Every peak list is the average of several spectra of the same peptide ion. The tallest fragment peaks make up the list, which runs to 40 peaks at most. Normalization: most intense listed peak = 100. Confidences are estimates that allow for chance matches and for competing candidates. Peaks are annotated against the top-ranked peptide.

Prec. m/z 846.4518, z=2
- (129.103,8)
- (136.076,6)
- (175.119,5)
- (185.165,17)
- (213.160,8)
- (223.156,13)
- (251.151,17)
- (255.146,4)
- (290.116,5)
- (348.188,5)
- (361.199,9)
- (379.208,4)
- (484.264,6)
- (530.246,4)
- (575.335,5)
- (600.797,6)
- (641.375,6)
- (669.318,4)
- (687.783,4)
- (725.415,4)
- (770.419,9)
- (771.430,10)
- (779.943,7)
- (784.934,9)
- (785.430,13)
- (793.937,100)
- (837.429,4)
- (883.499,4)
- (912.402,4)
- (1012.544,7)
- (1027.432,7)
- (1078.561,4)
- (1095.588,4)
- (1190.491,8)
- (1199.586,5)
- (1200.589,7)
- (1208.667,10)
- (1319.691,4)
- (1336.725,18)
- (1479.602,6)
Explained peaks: 129.103 = y1-H2O | 136.076 = Y immonium | 837.429 = parent-H2O^2+ | 1078.561 = b11-H2O
Assignment: LN[+0.9840]NALAAIKADGTYQK
Chance of being right: 0.35
Other contenders: LNN[+0.9840]ALAAIKADGTYQK, 0.25; something else, 0.40

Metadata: Taxon: Escherichia coli. Fragmented using HCD.